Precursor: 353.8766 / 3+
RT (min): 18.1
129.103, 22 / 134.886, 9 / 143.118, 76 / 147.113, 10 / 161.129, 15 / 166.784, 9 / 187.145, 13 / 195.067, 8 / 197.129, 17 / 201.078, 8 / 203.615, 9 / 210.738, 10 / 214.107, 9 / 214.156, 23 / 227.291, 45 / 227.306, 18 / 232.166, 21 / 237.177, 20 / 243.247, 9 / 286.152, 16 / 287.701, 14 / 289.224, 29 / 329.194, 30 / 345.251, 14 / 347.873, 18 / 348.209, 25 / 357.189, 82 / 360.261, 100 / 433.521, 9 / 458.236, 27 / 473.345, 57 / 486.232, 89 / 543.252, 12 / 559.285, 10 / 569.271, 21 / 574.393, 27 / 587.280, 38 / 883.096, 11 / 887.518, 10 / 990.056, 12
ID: REAETLAK(+14.02)K - 0.60; or REAETLAKK(+14.02) - 0.30
Matched peaks for the first candidate:
147.113: y1
289.224: y2
360.261: y3
473.345: y4
237.177: y4²⁺
574.393: y5
287.701: y5²⁺
286.152: b2
357.189: b3
486.232: b4
587.280: b5
129.103: y1-H2O
569.271: b5-H2O
329.194: a3
458.236: a4
559.285: a5
347.873: prec-H2O³⁺
214.156: AK(+14.02) internal

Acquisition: Sample from Arabidopsis thaliana. Sample conditions: strain: Col-0; material: seedlings, 7-day-old; extract: streptavidin pull-down of biotinylated proteins, on-bead trypsin digest. Enzyme used for proteolysis: trypsin. Spectra from Orbitrap Exploris 480, fragmentation method HCD.